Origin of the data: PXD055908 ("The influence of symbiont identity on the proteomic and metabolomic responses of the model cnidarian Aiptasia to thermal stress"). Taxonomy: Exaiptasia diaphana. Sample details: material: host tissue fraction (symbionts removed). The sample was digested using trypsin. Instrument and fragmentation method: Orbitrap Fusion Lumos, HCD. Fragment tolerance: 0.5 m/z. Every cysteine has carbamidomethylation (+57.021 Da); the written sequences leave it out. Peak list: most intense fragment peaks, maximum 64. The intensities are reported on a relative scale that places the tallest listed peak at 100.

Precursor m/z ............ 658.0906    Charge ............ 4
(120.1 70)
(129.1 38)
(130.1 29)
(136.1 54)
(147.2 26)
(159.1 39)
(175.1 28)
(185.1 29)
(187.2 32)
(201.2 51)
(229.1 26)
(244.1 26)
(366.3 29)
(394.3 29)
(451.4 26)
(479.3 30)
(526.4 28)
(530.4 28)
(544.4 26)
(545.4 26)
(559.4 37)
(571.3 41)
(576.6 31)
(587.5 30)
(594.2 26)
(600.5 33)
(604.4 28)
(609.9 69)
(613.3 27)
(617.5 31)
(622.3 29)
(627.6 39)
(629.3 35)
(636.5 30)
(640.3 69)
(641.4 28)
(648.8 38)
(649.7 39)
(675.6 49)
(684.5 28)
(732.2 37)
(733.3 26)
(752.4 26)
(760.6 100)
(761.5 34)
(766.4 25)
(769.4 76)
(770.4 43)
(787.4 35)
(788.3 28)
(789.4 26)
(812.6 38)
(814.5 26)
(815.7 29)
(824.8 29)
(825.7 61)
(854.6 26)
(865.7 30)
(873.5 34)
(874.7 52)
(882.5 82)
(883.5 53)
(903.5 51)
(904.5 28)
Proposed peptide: VVHDNFGIVEGLMTTIHAFTATQK
Certainty: confident
Formula: C118H185N31O35S
Calculated monoisotopic mass: 2628.3370 Da
Precursor error: -1.4 ppm
Matched intensity: 36%
Cleavages seen: 10 of 23
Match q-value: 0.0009
Protein match: Glyceraldehyde-3-phosphate dehydrogenase (A0A913WWP2)
Location: 162-185
Neutral mass: 2628.333 Da
Order not shown by the fragments: V1-D4, N5-G7, M13-I16, A18-Q23
Ions assigned:
| m/z | ion |
|---|---|
| 120.1 | immonium F |
| 129.1 | y1-H2O |
| 147.2 | y1 |
| 451.4 | b4 |
| 530.4 | y5-H2O |
| 622.3 | b17+++ |
| 675.6 | y12++ |
| 732.2 | y13++ |
| 752.4 | b7-NH3 or b21+++ |
| 760.6 | y14++ |
| 766.4 | y7 |
| 769.4 | b7 |
| 770.4 | b7 13C |
| 824.8 | y15++ |
| 874.7 | y16++ |
| 882.5 | b8 |
| 883.5 | b8 13C |
| 903.5 | y8 |
| 904.5 | y8 13C |